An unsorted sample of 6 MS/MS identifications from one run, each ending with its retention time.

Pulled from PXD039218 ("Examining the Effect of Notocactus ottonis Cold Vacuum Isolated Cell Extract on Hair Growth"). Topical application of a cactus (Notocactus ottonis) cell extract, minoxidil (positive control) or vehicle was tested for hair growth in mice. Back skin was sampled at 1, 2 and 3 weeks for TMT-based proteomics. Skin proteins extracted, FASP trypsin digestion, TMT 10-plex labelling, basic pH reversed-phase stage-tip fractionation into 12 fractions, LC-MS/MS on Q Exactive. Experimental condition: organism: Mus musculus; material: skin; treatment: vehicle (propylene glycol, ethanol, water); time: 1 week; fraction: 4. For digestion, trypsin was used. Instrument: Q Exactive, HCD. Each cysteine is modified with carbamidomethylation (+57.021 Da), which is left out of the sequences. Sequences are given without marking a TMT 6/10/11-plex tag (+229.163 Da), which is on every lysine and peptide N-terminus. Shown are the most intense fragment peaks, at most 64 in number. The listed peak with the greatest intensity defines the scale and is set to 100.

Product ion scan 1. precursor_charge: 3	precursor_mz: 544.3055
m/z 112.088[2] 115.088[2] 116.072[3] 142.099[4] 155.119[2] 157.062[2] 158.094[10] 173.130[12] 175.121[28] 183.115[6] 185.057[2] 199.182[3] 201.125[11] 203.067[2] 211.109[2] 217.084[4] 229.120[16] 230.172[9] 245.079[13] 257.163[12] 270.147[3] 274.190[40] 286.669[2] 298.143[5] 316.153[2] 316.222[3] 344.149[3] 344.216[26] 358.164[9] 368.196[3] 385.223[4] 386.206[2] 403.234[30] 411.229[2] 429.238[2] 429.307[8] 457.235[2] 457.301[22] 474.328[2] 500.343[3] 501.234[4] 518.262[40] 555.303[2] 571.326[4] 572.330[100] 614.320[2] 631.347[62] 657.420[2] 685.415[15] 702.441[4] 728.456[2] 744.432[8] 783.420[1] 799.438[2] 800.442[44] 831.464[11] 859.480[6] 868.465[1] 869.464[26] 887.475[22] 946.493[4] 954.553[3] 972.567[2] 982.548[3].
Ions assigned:
- imm R-NH3, 112.088
- y1-NH3, 158.094
- internal-SI-CO, 173.130
- y1, 175.121
- internal-SI-H2O, 183.115
- internal-DS-H2O, 185.057
- internal-SI, 201.125
- internal-DS, 203.067
- internal-DE-CO, 217.084
- internal-LD, 229.120
- intact tag, 230.172
- internal-DE, 245.079
- y2-NH3, 257.163
- y2, 274.190
- internal-LDS-H2O, 298.143
- internal-LDS, 316.153
- a1, 316.222
- internal-DLD, 344.149
- b1, 344.216
- internal-IDE, 358.164
- y3-H2O, 385.223
- y3-NH3, 386.206
- y3, 403.234
- internal-LDSI, 429.238
- a2, 429.307
- internal-LDLD, 457.235
- b2, 457.301
- y4-NH3, 501.234
- y4, 518.262
- b3-NH3, 555.303
- b3, 572.330
- y5-NH3, 614.320
- y5, 631.347
- a4, 657.420
- b4, 685.415
- y6, 744.432
- b5-NH3, 783.420
- b5, 800.442
- y7, 831.464
- a6, 859.480
- b6-H2O, 869.464
- b6, 887.475
- y8, 946.493
- b7-H2O, 982.548
Ranking:
1. NLDLDSIIDEVR, 0.99
RT: 97.2 min

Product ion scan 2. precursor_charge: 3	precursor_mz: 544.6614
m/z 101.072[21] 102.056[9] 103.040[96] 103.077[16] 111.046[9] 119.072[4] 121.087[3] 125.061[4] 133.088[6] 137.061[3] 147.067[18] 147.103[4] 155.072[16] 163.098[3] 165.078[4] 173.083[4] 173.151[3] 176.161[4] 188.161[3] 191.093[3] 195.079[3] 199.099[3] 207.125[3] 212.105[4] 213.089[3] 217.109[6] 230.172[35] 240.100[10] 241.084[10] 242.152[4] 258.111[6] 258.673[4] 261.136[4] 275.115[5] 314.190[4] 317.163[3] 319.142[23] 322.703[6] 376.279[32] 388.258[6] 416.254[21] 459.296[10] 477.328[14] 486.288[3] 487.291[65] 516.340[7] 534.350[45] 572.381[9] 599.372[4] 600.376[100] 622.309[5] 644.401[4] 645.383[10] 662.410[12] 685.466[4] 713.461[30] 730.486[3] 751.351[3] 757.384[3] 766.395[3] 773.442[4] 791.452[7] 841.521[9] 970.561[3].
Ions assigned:
- imm Q, 101.072
- imm E, 102.056
- intact tag, 230.172
- internal-QE-H2O, 240.100
- internal-LQ, 242.152
- internal-QE, 258.111
- y3-H2O^2, 258.673
- y4-H2O^2, 322.703
- y1, 376.279
- a1, 388.258
- b1, 416.254
- a2, 459.296
- y2, 477.328
- b2, 487.291
- y3-H2O, 516.340
- y3, 534.350
- a3, 572.381
- b3, 600.376
- y4-H2O, 644.401
- y4-NH3, 645.383
- y4, 662.410
- a4, 685.466
- b4, 713.461
- y5-H2O, 773.442
- y5, 791.452
- b5, 841.521
- b6, 970.561
Ranking:
1. WALLQEQGTK, 0.99
RT: 68.2 min

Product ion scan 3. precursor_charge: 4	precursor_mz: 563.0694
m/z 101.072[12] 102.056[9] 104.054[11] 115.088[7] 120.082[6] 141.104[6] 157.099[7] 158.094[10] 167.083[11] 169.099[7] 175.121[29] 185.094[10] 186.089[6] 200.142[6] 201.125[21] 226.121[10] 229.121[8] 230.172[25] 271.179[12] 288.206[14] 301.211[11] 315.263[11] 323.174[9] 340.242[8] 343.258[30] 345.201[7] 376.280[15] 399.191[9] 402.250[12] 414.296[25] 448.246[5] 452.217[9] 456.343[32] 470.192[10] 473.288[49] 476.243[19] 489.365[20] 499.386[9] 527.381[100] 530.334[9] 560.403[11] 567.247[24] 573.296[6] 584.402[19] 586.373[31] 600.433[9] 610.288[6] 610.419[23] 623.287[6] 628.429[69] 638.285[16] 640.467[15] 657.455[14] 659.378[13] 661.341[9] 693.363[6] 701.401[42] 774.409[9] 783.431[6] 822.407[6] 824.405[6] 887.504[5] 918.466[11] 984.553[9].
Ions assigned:
- imm Q, 101.072
- imm E, 102.056
- internal-AP-CO, 141.104
- internal-PS-CO, 157.099
- y1-NH3, 158.094
- internal-PS-H2O, 167.083
- internal-AP, 169.099
- y1, 175.121
- internal-PS, 185.094
- internal-AN, 186.089
- internal-DI-CO, 201.125
- internal-PQ, 226.121
- internal-DI, 229.121
- intact tag, 230.172
- y2-NH3, 271.179
- y2, 288.206
- a1, 315.263
- internal-PPQ, 323.174
- b1, 343.258
- internal-PSVD, 399.191
- y3, 402.250
- internal-PPQE, 452.217
- b2, 456.343
- internal-PQED, 470.192
- y4, 473.288
- a3, 499.386
- b3, 527.381
- internal-PPQED, 567.247
- y5, 586.373
- a4, 600.433
- b4-H2O, 610.419
- b4, 628.429
- internal-PPQEDA, 638.285
- y6, 701.401
- y8, 887.504
- y9, 984.553
Ranking:
1. ILATPPQEDAPSVDIANIR, 0.99
RT: 79.4 min

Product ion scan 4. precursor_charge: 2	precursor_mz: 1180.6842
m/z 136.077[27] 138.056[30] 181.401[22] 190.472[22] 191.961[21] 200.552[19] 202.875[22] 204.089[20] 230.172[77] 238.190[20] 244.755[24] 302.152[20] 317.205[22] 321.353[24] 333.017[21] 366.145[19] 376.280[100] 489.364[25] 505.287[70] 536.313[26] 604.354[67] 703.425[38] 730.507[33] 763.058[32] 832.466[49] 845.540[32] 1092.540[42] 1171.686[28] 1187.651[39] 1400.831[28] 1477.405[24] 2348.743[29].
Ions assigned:
- intact tag, 230.172
- b1, 317.205
- y1, 376.280
- y2, 489.364
- b3, 505.287
- b4, 604.354
- b5, 703.425
- y4, 730.507
- b6, 832.466
- y5, 845.540
- precursor-H2O^2, 1171.686
- b10, 1187.651
- y11, 1400.831
Ranking:
1. STSVVEQGGIQTVDQLIK, 0.99
RT: 81.2 min

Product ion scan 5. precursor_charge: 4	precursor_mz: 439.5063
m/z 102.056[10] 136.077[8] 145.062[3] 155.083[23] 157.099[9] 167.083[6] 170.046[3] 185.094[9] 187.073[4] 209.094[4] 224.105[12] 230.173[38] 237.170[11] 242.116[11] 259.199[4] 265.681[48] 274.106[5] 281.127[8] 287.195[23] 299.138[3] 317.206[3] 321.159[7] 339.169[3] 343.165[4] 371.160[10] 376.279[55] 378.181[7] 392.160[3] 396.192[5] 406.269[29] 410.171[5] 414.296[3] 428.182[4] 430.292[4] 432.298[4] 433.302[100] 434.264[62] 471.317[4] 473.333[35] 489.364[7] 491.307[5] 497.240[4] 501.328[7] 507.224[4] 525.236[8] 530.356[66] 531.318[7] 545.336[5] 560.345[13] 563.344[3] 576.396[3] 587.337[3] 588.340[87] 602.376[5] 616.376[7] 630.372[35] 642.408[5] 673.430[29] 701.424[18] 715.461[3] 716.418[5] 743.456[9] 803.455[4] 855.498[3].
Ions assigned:
- imm E, 102.056
- internal-SG, 145.062
- internal-PG, 155.083
- internal-PS-CO, 157.099
- internal-PS-H2O, 167.083
- internal-PS, 185.094
- internal-GE, 187.073
- internal-GPS-H2O, 224.105
- intact tag, 230.173
- internal-GPS, 242.116
- a1, 259.199
- y3^2, 265.681
- internal-SGE, 274.106
- b1, 287.195
- internal-GPSG, 299.138
- internal-PGPS, 339.169
- internal-PSGE, 371.160
- y1, 376.279
- internal-PGPSG, 396.192
- a2, 406.269
- y2, 433.302
- b2, 434.264
- internal-PGPSGE, 525.236
- y3, 530.356
- b3, 531.318
- a4, 560.345
- b4, 588.340
- a5, 673.430
- b5, 701.424
- y5, 716.418
- y6, 803.455
- b7, 855.498
Ranking:
1. GFPGLPGPSGEPGK, 0.99
RT: 63.5 min

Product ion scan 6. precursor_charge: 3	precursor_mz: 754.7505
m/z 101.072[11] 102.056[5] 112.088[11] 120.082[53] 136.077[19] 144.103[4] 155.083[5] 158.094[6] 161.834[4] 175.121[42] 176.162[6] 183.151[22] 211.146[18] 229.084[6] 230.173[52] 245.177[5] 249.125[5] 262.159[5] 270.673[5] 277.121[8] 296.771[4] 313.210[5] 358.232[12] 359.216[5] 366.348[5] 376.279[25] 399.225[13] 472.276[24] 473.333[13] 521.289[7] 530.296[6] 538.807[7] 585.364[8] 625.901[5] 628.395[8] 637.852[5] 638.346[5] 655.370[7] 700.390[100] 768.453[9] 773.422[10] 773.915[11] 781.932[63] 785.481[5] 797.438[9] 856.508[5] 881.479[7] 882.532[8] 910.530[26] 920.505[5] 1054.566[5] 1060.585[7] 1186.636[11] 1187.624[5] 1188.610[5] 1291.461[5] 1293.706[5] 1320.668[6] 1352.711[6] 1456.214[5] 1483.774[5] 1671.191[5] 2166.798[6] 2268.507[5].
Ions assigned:
- imm Q, 101.072
- imm E, 102.056
- imm R-NH3, 112.088
- imm F, 120.082
- imm Y, 136.077
- y1-NH3, 158.094
- y1, 175.121
- internal-PL-CO, 183.151
- internal-PL, 211.146
- intact tag, 230.173
- internal-FE-CO, 249.125
- internal-FE, 277.121
- y2-H2O, 313.210
- b1, 358.232
- b2, 472.276
- y8-NH3^2, 530.296
- y8^2, 538.807
- b3, 585.364
- y5-NH3, 655.370
- b4, 700.390
- y6-NH3, 768.453
- y12-NH3^2, 773.422
- y12^2, 781.932
- y6, 785.481
- b5, 797.438
- a6, 882.532
- b6, 910.530
- b8, 1186.636
- y10, 1352.711
Ranking:
1. QNLDPLFEQYINNLRR, 0.99
RT: 86.5 min